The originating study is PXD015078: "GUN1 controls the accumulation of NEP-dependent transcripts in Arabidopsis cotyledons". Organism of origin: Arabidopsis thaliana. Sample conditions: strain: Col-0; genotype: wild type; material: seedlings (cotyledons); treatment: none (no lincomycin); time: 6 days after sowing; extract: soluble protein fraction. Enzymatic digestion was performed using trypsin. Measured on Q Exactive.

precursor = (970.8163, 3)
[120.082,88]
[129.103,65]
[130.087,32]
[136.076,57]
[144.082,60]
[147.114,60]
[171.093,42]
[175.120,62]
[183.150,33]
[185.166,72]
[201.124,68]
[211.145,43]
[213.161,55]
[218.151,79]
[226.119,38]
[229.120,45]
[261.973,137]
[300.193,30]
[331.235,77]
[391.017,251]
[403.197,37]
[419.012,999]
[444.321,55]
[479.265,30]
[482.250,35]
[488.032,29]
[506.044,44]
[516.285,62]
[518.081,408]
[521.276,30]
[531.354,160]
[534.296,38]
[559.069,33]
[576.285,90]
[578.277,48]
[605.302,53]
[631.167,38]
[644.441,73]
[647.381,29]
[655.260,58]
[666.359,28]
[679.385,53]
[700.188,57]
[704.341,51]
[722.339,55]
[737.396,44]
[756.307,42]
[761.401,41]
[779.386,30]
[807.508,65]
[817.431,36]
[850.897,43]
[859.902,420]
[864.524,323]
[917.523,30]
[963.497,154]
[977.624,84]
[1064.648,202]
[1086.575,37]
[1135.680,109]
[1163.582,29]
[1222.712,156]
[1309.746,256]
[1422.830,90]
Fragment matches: {"y(1) +R": 175.120, "y(6)": 666.359, "y(7) +A": 737.396, "y(9) +PE": 963.497, "y(9)++": 482.250, "y(16)++": 859.902, "y(16)-H2O++": 850.897, "imm. F": 120.082, "imm. Y": 136.076}
Peptide: YLPLFW(diox)QLVPPSEEDTPEASAAYVR 35% / another sequence or form 65%
Precursor neutral mass: 2909.427 Da